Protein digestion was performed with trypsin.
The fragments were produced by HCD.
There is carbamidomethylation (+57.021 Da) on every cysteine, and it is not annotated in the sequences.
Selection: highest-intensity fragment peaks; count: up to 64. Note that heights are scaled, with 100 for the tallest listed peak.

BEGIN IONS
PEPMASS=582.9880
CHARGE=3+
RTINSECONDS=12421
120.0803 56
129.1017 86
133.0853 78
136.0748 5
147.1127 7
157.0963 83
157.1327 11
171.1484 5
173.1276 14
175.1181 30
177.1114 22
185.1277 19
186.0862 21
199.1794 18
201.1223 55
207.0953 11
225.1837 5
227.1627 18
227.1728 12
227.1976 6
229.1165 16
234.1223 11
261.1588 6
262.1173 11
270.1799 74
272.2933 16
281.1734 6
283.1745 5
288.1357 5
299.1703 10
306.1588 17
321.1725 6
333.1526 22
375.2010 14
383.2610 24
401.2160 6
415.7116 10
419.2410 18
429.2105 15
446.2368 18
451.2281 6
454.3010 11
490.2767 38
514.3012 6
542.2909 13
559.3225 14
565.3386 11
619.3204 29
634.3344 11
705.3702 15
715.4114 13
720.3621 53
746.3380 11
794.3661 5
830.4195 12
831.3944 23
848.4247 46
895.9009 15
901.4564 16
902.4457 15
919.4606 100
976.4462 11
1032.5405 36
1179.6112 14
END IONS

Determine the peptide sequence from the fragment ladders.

Converting the precursor at m/z 582.9880 (3+) to neutral mass gives 1745.942 Da.

The y-ion series, read from the C-terminus, with a start of 19.018 (water plus a proton):
y1 175.1181: +156.1003 = R
y2 306.1588: +131.0407 = M
y3 419.2410: +113.0822 = L/I
y4 490.2767: +71.0357 = A
y5 619.3204: +129.0437 = E
y6 720.3621: +101.0417 = T
y7 848.4247: +128.0626 = Q
y8 919.4606: +71.0359 = A
y9 1032.5405: +113.0799 = L/I
y10 1179.6112: +147.0707 = F
The whole peptide (MH+) lies 567.34 above the last y ion, matching residues not identified by this step

Reading the b ions from the N-terminus, with a proton (1.007) as the start:
b? 157.0963: +156.0890 = possibly R, or G + V
b? 270.1799: +113.0836 = L/I
b? 383.2610: +113.0811 = L/I
b? 454.3010: +71.0400 = A
b? 715.4114: +261.1104 = possibly F + N

Between the cleavages of b 454.3010 and y 1179.6112, by the precursor mass: 114.04 = N

Reading, N- to C-terminus: <gap 156.0890>LLANFLAQTEALMR (unresolved stretches are given as masses). I and L are not distinguished.

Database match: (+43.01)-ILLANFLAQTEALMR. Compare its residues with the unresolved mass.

156.0890: (+43.01)-I, 156.090 by calculation
Peptide mass: 1745.950 Da (calculated).

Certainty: very high
Peak annotations: 175.1181: y1 | 306.1588: y2 | 419.2410: y3 | 490.2767: y4 | 619.3204: y5 | 720.3621: y6 | 848.4247: y7 | 919.4606: y8 | 1032.5405: y9 | 1179.6112: y10 | 157.0963: b1 | 270.1799: b2 | 383.2610: b3 | 454.3010: b4 | 715.4114: b6 | 830.4195: y7-H2O | 831.3944: y7-NH3 | 415.7116: y7-H2O²⁺ | 901.4564: y8-H2O | 451.2281: y8-H2O²⁺ | 129.1017: a1 | 157.1327: internal LA-CO | 185.1277: internal LA | 186.0862: internal AN | 199.1794: internal LL-CO | 227.1728: internal LL | 234.1223: internal NF-CO | 261.1588: internal FL | 262.1173: internal NF | 299.1703: internal LAN | 333.1526: internal ANF | 375.2010: internal NFL | 446.2368: internal LANF | 120.0803: immonium F